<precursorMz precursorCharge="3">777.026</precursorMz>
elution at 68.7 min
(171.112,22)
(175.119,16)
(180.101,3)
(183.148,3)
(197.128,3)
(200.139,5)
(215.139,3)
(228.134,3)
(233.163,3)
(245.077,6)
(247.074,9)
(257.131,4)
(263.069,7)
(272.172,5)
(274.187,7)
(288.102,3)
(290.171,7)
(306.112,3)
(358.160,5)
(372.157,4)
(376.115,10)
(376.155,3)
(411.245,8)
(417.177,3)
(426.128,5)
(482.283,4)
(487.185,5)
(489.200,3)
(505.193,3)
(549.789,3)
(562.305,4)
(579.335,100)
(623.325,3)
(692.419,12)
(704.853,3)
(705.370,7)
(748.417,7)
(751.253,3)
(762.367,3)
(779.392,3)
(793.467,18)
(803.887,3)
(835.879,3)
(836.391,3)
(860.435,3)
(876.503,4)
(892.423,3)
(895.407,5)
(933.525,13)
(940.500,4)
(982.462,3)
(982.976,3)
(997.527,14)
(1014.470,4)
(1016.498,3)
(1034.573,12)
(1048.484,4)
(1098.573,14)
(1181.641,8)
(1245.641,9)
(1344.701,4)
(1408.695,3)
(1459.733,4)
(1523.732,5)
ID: AVMDELM[Oxidation]DYFTGM[Oxidation]TLPAHVR (very high)
Monoisotopic mass: 2328.0589 Da | Explained intensity: 83% | Cleavages seen: 18 of 19 | Measured neutral mass: 2328.056 Da | Residues whose order the peaks leave open: A1-V2
Marked peaks:
175.119: y1
274.187: y2
411.245: y3
482.283: y4
579.335: y5
290.171: y5 2+
692.419: y6
793.467: y7
940.500: y8
997.527: y9
1098.573: y10
549.789: y10 2+
1245.641: y11
623.325: y11 2+
1408.695: y12
704.853: y12 2+
1523.732: y13
762.367: y13 2+
835.879: y14 2+
892.423: y15 2+
1014.470: y17 2+
171.112: b2
417.177: b4
562.305: y5-NH3
876.503: y8-CH4SO
933.525: y9-CH4SO
1034.573: y10-CH4SO
1181.641: y11-CH4SO
1344.701: y12-CH4SO
1459.733: y13-CH4SO
803.887: y14-CH4SO 2+
982.462: y17-CH4SO 2+
197.128: internal TL-H2O
215.139: internal TL
245.077: internal DE
247.074: internal MD
263.069: internal M[Oxidation]D
288.102: internal TGM[Oxidation]-H2O
306.112: internal TGM[Oxidation]
358.160: internal DEL
376.115: internal MDE
376.155: internal LM[Oxidation]D
489.200: internal MDEL
505.193: internal DELM[Oxidation]

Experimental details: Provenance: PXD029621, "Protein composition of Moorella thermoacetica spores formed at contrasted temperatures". Sample source (organism): Moorella thermoacetica ATCC 39073. The sample: strain: ATCC 39073; material: spores; treatment: sporulation at 55 °C; medium: meat liver agar; extract: total spore protein extract. The digest was prepared with trypsin. MS instrument: Exactive Plus | fragmentation: HCD.